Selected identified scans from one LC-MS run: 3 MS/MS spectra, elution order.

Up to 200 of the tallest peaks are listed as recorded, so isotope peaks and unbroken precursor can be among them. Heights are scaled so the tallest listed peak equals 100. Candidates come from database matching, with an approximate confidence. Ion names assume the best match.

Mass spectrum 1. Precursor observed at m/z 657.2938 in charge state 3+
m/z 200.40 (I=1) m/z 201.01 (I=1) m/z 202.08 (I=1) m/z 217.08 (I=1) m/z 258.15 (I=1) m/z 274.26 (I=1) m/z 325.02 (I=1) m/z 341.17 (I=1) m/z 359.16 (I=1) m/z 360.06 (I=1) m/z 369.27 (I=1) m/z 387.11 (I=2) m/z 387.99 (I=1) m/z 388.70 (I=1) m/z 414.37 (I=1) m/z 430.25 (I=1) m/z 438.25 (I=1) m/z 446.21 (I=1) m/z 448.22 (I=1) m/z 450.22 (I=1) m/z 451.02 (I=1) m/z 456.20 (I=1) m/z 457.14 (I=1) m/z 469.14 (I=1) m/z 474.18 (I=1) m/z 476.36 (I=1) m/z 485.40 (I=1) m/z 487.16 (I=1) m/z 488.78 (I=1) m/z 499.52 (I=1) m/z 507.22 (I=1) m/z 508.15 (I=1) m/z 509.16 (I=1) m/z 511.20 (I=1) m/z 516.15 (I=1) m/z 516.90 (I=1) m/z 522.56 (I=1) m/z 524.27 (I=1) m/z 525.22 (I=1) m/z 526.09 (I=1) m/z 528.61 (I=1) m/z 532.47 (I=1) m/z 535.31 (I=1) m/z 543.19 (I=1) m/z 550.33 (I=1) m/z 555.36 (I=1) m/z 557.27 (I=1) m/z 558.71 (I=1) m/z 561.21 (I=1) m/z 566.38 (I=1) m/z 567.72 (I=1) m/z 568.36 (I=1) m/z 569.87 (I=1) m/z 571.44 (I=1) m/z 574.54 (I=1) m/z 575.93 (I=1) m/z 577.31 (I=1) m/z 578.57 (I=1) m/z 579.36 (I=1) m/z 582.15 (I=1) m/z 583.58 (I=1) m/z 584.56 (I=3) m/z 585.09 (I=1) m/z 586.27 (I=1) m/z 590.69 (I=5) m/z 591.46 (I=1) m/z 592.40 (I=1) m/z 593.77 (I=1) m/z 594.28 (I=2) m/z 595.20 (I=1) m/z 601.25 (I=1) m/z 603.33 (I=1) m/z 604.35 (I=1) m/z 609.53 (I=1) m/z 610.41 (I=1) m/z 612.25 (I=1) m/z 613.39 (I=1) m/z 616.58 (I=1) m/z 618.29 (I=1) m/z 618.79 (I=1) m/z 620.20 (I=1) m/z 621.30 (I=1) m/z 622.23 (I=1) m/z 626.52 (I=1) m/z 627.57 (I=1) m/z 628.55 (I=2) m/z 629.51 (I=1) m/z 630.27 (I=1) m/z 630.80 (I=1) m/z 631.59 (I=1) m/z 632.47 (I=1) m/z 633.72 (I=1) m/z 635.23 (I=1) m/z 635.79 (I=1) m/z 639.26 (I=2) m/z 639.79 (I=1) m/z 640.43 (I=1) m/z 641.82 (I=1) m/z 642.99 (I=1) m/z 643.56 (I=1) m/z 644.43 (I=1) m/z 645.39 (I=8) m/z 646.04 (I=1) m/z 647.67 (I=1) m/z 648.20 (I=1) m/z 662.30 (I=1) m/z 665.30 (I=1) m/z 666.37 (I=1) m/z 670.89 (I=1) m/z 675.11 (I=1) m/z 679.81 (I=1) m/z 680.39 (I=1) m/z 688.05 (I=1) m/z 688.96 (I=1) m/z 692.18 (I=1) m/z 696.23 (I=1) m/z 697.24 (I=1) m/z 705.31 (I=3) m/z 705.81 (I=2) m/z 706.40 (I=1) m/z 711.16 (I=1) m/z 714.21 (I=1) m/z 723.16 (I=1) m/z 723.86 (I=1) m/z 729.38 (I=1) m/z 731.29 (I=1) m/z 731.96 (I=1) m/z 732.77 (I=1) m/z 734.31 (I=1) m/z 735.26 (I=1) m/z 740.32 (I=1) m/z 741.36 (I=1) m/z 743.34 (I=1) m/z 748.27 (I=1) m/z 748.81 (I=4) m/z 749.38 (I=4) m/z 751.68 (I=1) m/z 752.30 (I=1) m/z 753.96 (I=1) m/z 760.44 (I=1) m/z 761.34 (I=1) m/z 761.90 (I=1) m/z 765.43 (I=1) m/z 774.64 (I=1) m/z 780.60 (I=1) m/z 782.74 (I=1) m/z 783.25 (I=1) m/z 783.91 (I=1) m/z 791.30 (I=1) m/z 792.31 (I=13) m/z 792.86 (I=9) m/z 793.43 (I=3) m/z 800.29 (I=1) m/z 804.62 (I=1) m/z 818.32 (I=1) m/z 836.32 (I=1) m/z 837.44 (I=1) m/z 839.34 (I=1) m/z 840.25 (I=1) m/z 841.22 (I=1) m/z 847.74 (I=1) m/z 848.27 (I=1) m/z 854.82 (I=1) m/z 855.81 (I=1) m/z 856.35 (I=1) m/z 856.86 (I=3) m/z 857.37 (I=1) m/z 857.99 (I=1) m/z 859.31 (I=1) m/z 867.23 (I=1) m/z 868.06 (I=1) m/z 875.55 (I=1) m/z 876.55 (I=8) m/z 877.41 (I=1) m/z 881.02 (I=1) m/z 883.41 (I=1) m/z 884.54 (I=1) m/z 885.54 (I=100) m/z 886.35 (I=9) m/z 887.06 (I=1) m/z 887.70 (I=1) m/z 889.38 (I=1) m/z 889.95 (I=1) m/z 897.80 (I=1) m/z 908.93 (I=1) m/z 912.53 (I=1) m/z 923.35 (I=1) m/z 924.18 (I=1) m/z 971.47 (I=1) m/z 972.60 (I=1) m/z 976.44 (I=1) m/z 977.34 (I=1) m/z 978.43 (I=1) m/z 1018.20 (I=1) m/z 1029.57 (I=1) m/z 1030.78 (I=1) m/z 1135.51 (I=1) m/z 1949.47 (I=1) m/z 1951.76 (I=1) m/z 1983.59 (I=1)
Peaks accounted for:
387.11,b4
387.99,b4 isotope
584.56,y19-H2O(3+)
590.69,y19(3+)
628.55,y20(3+)
705.31,y15(2+)
748.81,y16(2+)
792.31,y17(2+)
856.86,y18(2+)
876.55,y19-H2O(2+)
885.54,y19(2+)
Likeliest peptide: SIGESSSSTSAHSSASGSTSR, probability 90%
Mods: none | Calculated mass: 1968.8621 Da | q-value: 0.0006

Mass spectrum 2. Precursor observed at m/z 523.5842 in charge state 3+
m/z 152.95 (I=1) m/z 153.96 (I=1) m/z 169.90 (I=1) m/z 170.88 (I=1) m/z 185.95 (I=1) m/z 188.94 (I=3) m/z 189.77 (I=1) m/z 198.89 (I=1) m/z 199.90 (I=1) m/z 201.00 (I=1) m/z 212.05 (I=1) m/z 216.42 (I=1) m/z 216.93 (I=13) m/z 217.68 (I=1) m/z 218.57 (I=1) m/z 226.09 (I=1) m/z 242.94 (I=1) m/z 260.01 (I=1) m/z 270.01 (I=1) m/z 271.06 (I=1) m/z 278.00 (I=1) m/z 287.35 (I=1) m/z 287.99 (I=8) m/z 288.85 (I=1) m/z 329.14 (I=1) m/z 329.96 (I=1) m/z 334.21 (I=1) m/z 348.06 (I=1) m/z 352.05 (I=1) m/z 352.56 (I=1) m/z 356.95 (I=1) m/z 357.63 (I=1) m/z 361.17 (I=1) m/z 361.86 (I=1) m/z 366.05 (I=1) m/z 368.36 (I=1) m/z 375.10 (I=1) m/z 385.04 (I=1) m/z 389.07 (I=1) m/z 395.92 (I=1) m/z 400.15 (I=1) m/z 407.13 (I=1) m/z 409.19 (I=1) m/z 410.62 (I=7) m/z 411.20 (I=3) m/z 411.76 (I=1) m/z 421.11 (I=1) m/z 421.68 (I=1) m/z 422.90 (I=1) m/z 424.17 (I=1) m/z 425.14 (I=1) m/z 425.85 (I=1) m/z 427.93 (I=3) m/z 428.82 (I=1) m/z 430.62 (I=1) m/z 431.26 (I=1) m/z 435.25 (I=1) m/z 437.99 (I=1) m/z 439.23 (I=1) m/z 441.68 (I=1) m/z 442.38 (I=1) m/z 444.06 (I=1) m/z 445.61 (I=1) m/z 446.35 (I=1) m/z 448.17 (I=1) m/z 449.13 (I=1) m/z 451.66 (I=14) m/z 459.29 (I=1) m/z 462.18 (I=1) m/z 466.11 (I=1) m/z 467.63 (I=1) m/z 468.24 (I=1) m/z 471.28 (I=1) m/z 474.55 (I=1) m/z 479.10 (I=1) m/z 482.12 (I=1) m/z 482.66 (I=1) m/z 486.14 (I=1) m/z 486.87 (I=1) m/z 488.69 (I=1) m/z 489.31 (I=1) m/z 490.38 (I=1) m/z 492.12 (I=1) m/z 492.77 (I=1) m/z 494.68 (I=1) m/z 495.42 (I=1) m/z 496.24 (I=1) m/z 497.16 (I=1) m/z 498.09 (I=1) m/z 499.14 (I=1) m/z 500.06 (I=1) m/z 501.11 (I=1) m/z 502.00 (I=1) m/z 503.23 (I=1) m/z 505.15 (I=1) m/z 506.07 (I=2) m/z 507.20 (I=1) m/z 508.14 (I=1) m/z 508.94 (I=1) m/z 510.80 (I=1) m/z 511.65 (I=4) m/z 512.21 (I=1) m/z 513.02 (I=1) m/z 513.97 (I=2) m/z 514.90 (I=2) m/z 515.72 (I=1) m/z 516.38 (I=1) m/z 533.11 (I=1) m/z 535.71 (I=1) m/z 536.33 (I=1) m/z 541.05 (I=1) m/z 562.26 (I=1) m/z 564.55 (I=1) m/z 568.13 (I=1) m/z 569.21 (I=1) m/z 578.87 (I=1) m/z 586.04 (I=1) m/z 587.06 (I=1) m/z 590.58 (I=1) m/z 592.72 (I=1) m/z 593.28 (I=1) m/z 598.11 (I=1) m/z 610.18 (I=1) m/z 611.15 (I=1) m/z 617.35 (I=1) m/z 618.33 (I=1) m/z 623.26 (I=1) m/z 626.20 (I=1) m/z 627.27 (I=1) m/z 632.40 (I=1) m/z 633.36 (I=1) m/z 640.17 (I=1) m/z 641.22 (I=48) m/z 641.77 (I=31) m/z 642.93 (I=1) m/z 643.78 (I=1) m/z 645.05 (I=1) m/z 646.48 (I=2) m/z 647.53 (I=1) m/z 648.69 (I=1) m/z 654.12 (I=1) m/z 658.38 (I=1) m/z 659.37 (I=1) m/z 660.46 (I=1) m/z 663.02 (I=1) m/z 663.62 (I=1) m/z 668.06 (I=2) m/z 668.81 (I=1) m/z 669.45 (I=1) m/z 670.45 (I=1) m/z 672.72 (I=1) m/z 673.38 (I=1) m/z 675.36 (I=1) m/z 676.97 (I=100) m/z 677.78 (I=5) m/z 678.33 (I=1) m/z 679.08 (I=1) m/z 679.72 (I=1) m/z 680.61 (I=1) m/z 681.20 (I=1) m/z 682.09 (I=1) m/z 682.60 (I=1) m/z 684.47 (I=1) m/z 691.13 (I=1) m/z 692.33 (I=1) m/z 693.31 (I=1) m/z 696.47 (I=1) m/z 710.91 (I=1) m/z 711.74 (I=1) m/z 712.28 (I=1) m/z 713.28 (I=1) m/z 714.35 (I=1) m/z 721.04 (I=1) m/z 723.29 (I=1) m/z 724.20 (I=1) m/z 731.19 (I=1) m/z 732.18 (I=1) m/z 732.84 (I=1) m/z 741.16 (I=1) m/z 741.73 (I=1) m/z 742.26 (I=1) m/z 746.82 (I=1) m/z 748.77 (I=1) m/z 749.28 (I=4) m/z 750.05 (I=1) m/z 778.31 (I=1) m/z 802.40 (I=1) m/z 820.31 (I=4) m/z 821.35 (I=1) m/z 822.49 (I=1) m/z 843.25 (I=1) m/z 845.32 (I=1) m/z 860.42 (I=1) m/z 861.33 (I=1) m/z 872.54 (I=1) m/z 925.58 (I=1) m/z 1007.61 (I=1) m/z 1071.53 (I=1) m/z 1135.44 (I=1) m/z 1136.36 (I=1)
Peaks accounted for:
188.94,a2
216.93,b2
287.99,b3
410.62,y7(2+)
427.93,y11(3+)
451.66,y12(3+)
641.22,y11(2+)
676.97,y12(2+)
749.28,b7
820.31,y7
821.35,y7 isotope
Likeliest peptide: SEAPNSYPPHNVEK, probability 90%
Mods: none | Calculated mass: 1567.7267 Da | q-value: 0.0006

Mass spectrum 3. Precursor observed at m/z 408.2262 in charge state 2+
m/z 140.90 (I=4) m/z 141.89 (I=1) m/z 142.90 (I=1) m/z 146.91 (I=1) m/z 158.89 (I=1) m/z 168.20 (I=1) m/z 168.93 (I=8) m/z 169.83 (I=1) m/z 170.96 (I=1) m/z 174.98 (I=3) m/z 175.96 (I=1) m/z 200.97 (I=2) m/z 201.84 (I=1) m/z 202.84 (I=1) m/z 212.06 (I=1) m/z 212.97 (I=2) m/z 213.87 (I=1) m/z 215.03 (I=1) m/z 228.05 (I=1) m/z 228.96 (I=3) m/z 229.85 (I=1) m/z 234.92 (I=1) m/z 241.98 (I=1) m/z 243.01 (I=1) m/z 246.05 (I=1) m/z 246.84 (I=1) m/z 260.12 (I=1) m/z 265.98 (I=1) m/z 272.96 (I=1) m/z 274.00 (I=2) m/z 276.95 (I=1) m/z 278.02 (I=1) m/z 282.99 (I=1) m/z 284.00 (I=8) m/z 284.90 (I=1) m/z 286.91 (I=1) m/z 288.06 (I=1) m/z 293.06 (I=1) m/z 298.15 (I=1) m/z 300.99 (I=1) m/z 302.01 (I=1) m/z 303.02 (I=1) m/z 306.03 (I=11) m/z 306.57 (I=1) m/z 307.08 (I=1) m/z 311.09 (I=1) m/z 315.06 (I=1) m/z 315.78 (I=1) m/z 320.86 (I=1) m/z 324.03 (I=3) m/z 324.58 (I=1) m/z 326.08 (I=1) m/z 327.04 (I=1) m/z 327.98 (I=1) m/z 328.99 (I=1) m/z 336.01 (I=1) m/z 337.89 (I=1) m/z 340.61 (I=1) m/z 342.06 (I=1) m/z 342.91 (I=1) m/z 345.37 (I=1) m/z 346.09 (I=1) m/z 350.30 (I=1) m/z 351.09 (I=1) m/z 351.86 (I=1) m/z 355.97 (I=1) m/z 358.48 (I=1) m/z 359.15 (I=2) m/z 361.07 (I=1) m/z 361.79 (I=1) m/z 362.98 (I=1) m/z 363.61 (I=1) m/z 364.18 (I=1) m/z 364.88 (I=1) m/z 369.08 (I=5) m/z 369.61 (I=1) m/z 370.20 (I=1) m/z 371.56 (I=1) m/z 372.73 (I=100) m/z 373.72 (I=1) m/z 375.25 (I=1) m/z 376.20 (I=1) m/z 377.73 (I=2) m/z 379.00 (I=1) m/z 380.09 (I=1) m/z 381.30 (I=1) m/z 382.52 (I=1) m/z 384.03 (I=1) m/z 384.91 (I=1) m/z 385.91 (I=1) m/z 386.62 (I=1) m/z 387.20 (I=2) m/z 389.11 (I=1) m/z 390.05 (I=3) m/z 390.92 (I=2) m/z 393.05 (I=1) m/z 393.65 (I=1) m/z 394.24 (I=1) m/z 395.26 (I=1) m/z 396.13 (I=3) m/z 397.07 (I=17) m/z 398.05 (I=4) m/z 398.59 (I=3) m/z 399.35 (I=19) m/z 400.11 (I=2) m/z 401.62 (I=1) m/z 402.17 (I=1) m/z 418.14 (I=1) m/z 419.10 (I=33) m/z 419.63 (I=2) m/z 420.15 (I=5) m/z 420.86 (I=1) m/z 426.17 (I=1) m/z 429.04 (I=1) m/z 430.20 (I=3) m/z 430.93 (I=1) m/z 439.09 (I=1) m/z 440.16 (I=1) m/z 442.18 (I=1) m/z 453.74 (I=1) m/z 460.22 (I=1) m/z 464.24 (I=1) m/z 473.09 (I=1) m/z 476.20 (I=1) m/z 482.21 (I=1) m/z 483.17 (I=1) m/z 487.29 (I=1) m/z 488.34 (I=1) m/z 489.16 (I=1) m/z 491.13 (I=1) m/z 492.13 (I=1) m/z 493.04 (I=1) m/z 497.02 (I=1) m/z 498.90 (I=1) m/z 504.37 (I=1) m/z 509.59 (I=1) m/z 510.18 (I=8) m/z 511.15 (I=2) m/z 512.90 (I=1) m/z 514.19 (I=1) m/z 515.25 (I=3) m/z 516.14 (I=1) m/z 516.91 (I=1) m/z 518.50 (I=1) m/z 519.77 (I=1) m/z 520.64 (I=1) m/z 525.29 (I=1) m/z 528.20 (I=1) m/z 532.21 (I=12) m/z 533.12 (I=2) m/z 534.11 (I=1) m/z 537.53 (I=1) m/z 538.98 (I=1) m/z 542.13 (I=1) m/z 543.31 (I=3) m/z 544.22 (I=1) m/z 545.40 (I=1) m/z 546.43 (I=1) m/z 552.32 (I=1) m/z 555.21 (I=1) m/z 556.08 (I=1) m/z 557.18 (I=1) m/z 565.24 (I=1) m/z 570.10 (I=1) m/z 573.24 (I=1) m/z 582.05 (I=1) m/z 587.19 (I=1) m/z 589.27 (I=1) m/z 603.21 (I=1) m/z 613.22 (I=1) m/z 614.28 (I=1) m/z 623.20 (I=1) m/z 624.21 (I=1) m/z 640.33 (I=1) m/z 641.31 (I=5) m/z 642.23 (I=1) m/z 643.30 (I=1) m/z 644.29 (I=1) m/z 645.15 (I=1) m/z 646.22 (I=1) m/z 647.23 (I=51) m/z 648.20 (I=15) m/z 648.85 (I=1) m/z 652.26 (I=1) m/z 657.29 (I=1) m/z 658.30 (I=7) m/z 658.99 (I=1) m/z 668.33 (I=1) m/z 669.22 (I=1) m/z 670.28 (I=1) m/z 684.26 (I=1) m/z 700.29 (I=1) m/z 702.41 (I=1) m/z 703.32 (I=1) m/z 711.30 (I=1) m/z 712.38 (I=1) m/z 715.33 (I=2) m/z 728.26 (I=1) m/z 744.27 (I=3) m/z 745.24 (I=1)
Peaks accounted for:
140.90,a2
168.93,b2
174.98,y1
284.00,b3
306.03,y2
324.03,y5(2+)
369.08,a4
372.73,y6(2+)
397.07,b4
398.05,b4 isotope
399.35,parent-H2O(2+)
419.10,y3
510.18,b5
511.15,b5 isotope
515.25,y4-NH3
516.14,y4-NH3 isotope
532.21,y4
533.12,y4 isotope
641.31,b6
642.23,b6 isotope
647.23,y5
648.20,y5 isotope
744.27,y6
745.24,y6 isotope
Likeliest peptide: APDILMR, probability 99%
Mods: none | Calculated mass: 814.4371 Da | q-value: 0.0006

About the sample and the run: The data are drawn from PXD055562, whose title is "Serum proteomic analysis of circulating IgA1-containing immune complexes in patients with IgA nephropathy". The study asks which serum proteins travel with IgA1 in circulating immune complexes in IgA nephropathy. Serum IgA1 from patients and healthy controls was purified and separated by size exclusion chromatography into three molecular forms: immune complexes, polymeric IgA1 and monomeric IgA1. Each form was proteolytically digested and its proteome profiled by LC-MS. Recorded for this sample: organism: Homo sapiens; material: blood serum; extract: polymeric IgA1 fraction. Enzymatic digestion was performed using trypsin. These spectra were measured on LTQ Orbitrap Velos. MS2 resolution: low (0.5 m/z tolerance).